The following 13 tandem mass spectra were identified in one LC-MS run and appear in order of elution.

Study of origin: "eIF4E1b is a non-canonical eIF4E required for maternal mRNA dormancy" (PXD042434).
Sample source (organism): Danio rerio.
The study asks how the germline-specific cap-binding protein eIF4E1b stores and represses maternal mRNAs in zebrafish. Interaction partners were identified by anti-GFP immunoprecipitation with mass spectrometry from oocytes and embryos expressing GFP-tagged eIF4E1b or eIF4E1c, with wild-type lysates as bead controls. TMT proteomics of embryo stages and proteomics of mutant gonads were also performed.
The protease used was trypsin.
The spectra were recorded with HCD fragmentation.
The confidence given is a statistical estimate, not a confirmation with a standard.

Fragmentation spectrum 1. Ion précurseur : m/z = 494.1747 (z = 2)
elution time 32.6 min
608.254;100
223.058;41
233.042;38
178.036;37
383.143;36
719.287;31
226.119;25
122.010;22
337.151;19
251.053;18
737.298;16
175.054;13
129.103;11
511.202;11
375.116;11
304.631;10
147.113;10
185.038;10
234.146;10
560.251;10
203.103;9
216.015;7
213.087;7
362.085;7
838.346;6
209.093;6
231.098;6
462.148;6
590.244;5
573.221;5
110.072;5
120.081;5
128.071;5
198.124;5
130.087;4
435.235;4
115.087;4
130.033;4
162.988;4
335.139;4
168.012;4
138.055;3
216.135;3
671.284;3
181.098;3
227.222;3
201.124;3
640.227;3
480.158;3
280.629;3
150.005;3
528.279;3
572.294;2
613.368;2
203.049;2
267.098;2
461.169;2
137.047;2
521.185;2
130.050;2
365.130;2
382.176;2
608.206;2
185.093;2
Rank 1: C[+45.9877]TEPQC[+45.9877]SK (90%)
Matched peaks:
122.010: a1
129.103: y1-H2O
130.087: y1-NH3
147.113: y1
198.124: int PQ-CO
203.103: int TE-CO
213.087: int TE-H2O
216.135: y2-H2O
223.058: a2
226.119: int PQ
231.098: int TE
233.042: b2-H2O
234.146: y2
251.053: b2
304.631: y5^2
362.085: b3-H2O
365.130: y3-H2O
375.116: int PQC[+45.9877]
383.143: y3
462.148: int PQC[+45.9877]S
511.202: y4
590.244: y5-H2O
608.254: y5
719.287: y6-H2O
737.298: y6
838.346: y7

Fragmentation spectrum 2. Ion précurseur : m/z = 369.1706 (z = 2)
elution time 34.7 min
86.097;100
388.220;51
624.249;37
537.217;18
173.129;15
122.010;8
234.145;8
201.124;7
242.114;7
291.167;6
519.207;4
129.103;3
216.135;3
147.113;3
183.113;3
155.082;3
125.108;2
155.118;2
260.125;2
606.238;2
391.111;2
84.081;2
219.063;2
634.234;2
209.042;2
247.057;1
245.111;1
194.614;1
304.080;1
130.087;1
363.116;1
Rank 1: LSC[+45.9877]PGSK (90%)
Matched peaks:
84.081: Imm-K-NH3
86.097: Imm-L/I
129.103: y1-H2O
130.087: y1-NH3
147.113: y1
155.082: int PG
173.129: a2
183.113: b2-H2O
194.614: y4^2
201.124: b2
216.135: y2-H2O
219.063: int C[+45.9877]P-CO
234.145: y2
242.114: int PGS
247.057: int C[+45.9877]P
291.167: y3
304.080: int C[+45.9877]PG
388.220: y4
391.111: int SC[+45.9877]PG
519.207: y5-H2O
537.217: y5
606.238: y6-H2O
624.249: y6

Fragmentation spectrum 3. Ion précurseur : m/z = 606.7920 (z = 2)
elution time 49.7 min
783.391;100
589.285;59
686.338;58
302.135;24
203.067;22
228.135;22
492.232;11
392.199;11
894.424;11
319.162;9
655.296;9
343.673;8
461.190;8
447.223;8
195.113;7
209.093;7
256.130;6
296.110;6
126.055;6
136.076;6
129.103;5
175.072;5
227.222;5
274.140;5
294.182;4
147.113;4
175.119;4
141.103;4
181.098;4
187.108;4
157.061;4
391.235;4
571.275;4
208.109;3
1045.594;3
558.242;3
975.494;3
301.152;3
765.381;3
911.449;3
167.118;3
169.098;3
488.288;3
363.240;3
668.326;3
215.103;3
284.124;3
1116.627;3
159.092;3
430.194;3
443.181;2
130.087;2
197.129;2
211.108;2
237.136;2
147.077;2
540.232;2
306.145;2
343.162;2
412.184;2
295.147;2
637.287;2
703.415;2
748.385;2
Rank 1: SDVQPPPPVC[+45.9877]K (90%)
Matched peaks:
129.103: y1-H2O
130.087: y1-NH3
147.113: y1
167.118: int PP-CO
175.072: a2
187.108: int DV-CO
195.113: int PP
197.129: int PV
203.067: b2
215.103: int DV
228.135: int VQ
274.140: a3
284.124: b3-H2O
294.182: int PPV
295.147: y5^2
296.110: y2
302.135: b3
343.162: int DVQ
343.673: y6^2
391.235: int PPPV
392.199: y7^2
412.184: b4-H2O
430.194: b4
443.181: int PPVC[+45.9877]
488.288: int PPPPV
492.232: y4
540.232: int PPPVC[+45.9877]
589.285: y5
637.287: int PPPPVC[+45.9877]
686.338: y6
783.391: y7
894.424: y8-NH3
911.449: y8

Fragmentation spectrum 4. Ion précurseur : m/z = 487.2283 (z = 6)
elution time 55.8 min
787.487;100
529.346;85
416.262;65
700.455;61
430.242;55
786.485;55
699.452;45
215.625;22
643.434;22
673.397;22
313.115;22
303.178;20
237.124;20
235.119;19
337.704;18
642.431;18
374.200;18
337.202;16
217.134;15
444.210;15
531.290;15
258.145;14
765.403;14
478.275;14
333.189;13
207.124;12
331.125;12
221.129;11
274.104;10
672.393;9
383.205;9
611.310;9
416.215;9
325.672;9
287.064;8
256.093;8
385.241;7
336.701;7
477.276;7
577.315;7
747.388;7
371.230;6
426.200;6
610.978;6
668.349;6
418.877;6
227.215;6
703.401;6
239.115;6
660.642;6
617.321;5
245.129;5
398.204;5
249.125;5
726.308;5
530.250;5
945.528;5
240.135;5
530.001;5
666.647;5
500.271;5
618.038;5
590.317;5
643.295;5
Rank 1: SPFTYSTHC[+45.9877]PPRPEPHSWPHTPTGR (90%)
Matched peaks:
215.625: y4^2
325.672: y6-H2O^2
333.189: y3
374.200: y7-H2O^2
383.205: y7^2
430.242: y4
531.290: y5
666.647: y17^3
668.349: y6
747.388: y7-H2O
765.403: y7
Probably mixed in: KLEEMTGNVELLEEGKK [z=4] - b3 371.230, b4 500.271, y5 590.317, y6 703.401, y8 945.528

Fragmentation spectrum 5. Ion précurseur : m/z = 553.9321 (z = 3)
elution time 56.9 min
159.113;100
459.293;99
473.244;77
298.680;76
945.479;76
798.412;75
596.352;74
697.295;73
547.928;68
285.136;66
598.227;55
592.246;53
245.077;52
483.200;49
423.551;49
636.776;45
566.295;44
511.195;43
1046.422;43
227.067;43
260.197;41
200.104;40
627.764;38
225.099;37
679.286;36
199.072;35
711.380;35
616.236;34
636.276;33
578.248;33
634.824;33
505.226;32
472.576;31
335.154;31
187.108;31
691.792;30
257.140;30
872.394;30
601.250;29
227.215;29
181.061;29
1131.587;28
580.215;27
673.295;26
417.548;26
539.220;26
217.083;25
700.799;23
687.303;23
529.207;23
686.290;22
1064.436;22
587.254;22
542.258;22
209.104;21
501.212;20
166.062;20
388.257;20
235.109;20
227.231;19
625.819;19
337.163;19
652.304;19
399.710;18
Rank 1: EDFHSVFSDHAQIK (99%)
Matched peaks:
159.113: int SV-CO
187.108: int SV
200.104: int AQ
209.104: int HA
217.083: a2
225.099: int HS
227.067: b2-H2O
235.109: int FS
245.077: b2
257.140: int FH-CO
260.197: y2
285.136: int FH
298.680: y5^2
337.163: int HAQ
388.257: y3
399.710: y7^2
423.551: y11^3
459.293: y4
472.576: y12^3
473.244: y8^2
501.212: a4
511.195: b4-H2O
529.207: b4
547.928: parent-H2O^3
566.295: y10^2
592.246: b10-H2O^2
596.352: y5
598.227: b5-H2O
601.250: b10^2
616.236: b5
625.819: y11-H2O^2
627.764: b11-H2O^2
634.824: y11^2
691.792: b12-H2O^2
697.295: b6-H2O
700.799: b12^2
711.380: y6
798.412: y7
945.479: y8
1046.422: b9-H2O
1064.436: b9
1131.587: y10

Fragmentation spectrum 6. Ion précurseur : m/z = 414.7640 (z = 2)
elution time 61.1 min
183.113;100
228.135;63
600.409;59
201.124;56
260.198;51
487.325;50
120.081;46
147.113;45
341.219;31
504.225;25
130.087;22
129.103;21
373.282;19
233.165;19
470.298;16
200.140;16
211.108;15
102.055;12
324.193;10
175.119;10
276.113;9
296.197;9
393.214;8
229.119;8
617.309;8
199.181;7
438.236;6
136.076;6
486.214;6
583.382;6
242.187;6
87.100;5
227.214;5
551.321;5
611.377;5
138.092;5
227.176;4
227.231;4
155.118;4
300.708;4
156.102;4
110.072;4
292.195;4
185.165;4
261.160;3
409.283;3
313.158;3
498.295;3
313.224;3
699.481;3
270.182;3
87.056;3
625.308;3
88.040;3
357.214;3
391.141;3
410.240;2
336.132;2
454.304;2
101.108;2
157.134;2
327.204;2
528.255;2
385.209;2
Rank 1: EVLNILK (99%)
Matched peaks:
87.056: Imm-N
101.108: Imm-K
102.055: a1
129.103: y1-H2O
130.087: y1-NH3
147.113: y1
199.181: int IL-CO
200.140: int LN-CO
201.124: a2
211.108: b2-H2O
227.176: int IL
228.135: int LN
229.119: b2
242.187: y2-H2O
260.198: y2
292.195: y5-NH3^2
300.708: y5^2
324.193: b3-H2O
327.204: int VLN
341.219: int LNI
373.282: y3
438.236: b4-H2O
454.304: int LNIL
470.298: y4-NH3
487.325: y4
551.321: b5-H2O
583.382: y5-NH3
600.409: y5
699.481: y6

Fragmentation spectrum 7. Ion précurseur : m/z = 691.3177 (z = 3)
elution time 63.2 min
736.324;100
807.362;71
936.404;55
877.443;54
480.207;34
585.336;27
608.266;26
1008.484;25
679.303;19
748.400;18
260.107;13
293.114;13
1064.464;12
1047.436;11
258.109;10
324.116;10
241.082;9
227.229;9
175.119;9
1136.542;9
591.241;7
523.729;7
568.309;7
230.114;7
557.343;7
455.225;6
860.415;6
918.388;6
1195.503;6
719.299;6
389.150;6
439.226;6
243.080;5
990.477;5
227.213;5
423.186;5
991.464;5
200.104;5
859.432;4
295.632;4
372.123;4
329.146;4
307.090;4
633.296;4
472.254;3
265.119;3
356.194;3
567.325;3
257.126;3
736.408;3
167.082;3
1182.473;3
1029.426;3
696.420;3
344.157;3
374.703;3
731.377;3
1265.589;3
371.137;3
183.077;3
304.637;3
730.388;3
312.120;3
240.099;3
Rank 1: KTQNIYEMQEAGAQGVC[+45.9877]R (90%)
Matched peaks:
175.119: y1
200.104: int AQ
230.114: int TQ
240.099: int QE-H2O
257.126: int GAQ
258.109: int QE
260.107: int MQ
265.119: int YE-CO
293.114: int YE
304.637: y5^2
307.090: y2-NH3
324.116: y2
329.146: int QEA
344.157: int TQN
356.194: int QNI
371.137: int EMQ-H2O
374.703: b6^2
389.150: int EMQ
423.186: y3
439.226: b7^2
455.225: b4-NH3
472.254: b4
480.207: y4
523.729: y10-H2O^2
557.343: a5
567.325: b5-H2O
568.309: b5-NH3
585.336: b5
591.241: y5-NH3
608.266: y5
633.296: b10^2
679.303: y6
719.299: y7-NH3
730.388: b6-H2O
731.377: b6-NH3
736.324: y7
748.400: b6
807.362: y8
859.432: b7-H2O
860.415: b7-NH3
877.443: b7
918.388: y9-H2O
936.404: y9
990.477: b8-H2O
991.464: b8-NH3
1008.484: b8
1047.436: y10-NH3
1064.464: y10
1136.542: b9
1195.503: y11
1265.589: b10

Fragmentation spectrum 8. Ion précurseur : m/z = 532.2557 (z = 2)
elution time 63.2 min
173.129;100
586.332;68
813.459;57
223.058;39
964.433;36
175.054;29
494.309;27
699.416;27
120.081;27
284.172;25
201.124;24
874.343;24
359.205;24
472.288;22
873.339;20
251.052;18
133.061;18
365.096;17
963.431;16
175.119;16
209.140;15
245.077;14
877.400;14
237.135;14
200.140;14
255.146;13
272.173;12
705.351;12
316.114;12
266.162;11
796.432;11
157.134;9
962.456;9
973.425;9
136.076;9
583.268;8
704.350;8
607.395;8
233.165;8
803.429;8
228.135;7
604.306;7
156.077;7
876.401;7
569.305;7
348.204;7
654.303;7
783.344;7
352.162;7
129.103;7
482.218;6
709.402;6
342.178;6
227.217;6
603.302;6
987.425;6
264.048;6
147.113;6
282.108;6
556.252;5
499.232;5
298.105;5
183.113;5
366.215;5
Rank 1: TC[+45.9877]NINLSPR (90%)
Matched peaks:
175.119: y1
223.058: a2
228.135: y4-NH3^2
251.052: b2
255.146: y2-NH3
272.173: y2
342.178: y3-NH3
359.205: y3
365.096: b3
472.288: y4
569.305: y5-NH3
586.332: y5
699.416: y6
796.432: y7-NH3
813.459: y7
962.456: y8
Probably mixed in: HVDFGSDDIIPLHK [z=3] - y1 147.113, b2 237.135, y2 284.172, b3 352.162, y4 494.309, b4 499.232, b5 556.252, y5 607.395, b8 873.339

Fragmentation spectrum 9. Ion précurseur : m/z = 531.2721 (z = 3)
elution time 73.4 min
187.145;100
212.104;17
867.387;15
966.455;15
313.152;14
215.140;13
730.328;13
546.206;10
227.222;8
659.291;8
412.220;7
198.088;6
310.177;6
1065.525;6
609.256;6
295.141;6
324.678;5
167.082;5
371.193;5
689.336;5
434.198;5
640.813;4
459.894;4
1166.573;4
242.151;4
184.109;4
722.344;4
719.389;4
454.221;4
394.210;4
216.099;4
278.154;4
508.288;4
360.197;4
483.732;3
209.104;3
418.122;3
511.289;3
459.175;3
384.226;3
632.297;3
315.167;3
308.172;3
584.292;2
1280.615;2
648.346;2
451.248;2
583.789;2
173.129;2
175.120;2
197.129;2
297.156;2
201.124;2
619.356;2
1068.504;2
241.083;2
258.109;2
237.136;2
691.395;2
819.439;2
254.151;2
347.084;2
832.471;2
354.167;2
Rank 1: TLPNTVVHAISC[+45.9877]YK (90%)
Matched peaks:
173.129: int TV-CO
184.109: int PN-CO
187.145: a2
197.129: b2-H2O
198.088: int NT-H2O
201.124: int TV
209.104: int HA
212.104: int PN
215.140: b2
216.099: int NT
237.136: int VH
295.141: int PNT-H2O
297.156: int NTV-H2O
308.172: int VHA
310.177: y2
313.152: int PNT
315.167: int NTV
412.220: int PNTV
434.198: y7^2
459.175: y3
459.894: y12^3
483.732: y8^2
511.289: int PNTVV
546.206: y4
583.789: y10^2
584.292: y10^2 isotope
632.297: y11-NH3^2
640.813: y11^2
648.346: int PNTVVH
659.291: y5
689.336: y12^2
730.328: y6
867.387: y7
966.455: y8
1065.525: y9
1166.573: y10
1280.615: y11

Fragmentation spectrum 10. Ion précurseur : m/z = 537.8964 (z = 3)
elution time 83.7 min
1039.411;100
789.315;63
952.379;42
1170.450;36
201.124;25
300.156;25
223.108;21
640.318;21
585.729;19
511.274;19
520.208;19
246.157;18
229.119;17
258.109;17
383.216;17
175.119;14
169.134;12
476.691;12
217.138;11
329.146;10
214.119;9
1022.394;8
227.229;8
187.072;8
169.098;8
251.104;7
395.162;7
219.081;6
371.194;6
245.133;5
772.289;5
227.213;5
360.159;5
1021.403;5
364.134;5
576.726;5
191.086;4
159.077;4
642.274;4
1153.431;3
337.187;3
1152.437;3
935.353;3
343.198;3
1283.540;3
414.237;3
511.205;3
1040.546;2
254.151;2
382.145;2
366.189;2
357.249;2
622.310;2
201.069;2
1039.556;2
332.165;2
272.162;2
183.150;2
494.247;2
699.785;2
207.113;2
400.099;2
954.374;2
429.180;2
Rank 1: AAADLMSYC[+45.9877]EQHAR (90%)
Matched peaks:
159.077: int AD-CO
175.119: y1
187.072: int AD
191.086: int MS-CO
201.069: int MS-H2O
201.124: int DL-CO
214.119: b3
217.138: int LM-CO
219.081: int MS
223.108: int SY-CO
229.119: int DL
245.133: int LM
246.157: y2
251.104: int SY
258.109: int EQ
300.156: int ADL
329.146: b4
332.165: int LMS
360.159: int DLM
364.134: int MSY-H2O
366.189: y3-NH3
371.194: int AADL
382.145: int MSY
383.216: y3
395.162: y6^2
400.099: int SYC[+45.9877]
476.691: y7^2
494.247: y4-NH3
511.205: y8-H2O^2
511.274: y4
520.208: y8^2
576.726: y9-H2O^2
585.729: y9^2
622.310: y5-H2O
640.318: y5
642.274: y10^2
699.785: y11^2
772.289: y6-NH3
789.315: y6
935.353: y7-NH3
952.379: y7
1021.403: y8-H2O
1022.394: y8-NH3
1039.411: y8
1152.437: y9-H2O
1153.431: y9-NH3
1170.450: y9
1283.540: y10

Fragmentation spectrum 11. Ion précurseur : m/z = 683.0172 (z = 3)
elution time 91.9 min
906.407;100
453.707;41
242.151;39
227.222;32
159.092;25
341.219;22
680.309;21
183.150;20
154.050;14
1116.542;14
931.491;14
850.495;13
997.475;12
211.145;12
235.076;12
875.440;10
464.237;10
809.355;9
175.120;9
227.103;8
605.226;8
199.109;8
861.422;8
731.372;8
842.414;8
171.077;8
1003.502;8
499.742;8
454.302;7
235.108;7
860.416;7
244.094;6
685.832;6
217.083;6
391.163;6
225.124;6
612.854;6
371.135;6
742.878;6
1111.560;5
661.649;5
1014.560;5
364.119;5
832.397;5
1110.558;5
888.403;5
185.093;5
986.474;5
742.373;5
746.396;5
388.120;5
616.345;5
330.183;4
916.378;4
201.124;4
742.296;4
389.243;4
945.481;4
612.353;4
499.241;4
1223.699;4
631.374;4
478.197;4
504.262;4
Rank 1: LQVLSFAGDPLPESESTEK (90%)
Matched peaks:
183.150: int PL-CO
199.109: int PE-CO
201.124: int LS
211.145: int PL
217.083: int ES
225.124: b2-NH3
227.103: int PE
235.108: int SF
242.151: b2
244.094: int AGD
341.219: b3
391.163: int FAGD
453.707: y8^2
454.302: b4
464.237: y4
680.309: y6
809.355: y7
888.403: y8-H2O
906.407: y8
931.491: b9
1116.542: y10
Probably mixed in: EM(+15.99)EAQISELQEDLELEK [z=3] - y3 389.243, b5 605.226, y6 746.396, y7 875.440, y8 1003.502

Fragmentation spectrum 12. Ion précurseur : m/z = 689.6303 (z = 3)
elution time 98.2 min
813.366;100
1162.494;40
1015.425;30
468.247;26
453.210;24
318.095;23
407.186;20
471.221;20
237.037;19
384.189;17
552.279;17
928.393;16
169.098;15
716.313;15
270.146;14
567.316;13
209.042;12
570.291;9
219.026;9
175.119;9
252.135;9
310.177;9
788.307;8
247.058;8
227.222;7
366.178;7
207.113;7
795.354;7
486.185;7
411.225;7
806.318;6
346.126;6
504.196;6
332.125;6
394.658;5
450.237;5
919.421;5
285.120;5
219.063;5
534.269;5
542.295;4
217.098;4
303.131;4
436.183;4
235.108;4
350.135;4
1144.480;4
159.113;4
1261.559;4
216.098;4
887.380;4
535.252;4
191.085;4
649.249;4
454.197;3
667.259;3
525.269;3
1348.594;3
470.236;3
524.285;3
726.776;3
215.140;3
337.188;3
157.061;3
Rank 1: C[+45.9877]SVPATNSVFSDPC[+45.9877]VGTYK (90%)
Matched peaks:
169.098: int PA
207.113: int FS-CO
209.042: a2
216.098: int TN
217.098: int FS-H2O
219.026: b2-H2O
219.063: int PC[+45.9877]-CO
235.108: int FS
237.037: b2
247.058: int PC[+45.9877]
252.135: int PAT-H2O
270.146: int PAT
285.120: int TNS-H2O
303.131: int TNS
310.177: y2
318.095: b3-H2O
332.125: int FSD-H2O
346.126: int PC[+45.9877]V
350.135: int FSD
384.189: int PATN
407.186: y7^2
411.225: y3
450.237: y4-H2O
468.247: y4
471.221: int PATNS
486.185: b5-H2O
504.196: b5
567.316: y5
570.291: int PATNSV
667.259: int PC[+45.9877]VGTY
716.313: y6
788.307: b8-H2O
795.354: y7-H2O
806.318: b8
813.366: y7
887.380: b9-H2O
928.393: y8
1015.425: y9
1144.480: y10-H2O
1162.494: y10
1261.559: y11
1348.594: y12

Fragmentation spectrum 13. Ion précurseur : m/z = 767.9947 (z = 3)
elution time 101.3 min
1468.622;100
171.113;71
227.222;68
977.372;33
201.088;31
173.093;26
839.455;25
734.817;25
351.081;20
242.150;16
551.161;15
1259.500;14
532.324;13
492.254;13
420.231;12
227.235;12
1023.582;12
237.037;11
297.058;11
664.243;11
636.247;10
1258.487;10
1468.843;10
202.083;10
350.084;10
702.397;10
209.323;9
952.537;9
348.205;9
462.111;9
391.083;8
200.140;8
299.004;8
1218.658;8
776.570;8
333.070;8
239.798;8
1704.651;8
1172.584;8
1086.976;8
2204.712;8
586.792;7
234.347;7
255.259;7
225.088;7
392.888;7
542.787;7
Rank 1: AVAEC[+45.9877]SNIPLSGHPIHLAC[+45.9877]C[+45.9877]E (90%)
Matched peaks:
171.113: b2
242.150: b3
297.058: y2
333.070: int C[+45.9877]SN-H2O
348.205: int HPI
350.084: int AEC[+45.9877]
351.081: int C[+45.9877]SN
492.254: int PLSGH
532.324: int PIHLA
734.817: y13^2
977.372: y8
1258.487: y11
1259.500: y11 isotope
1468.622: y13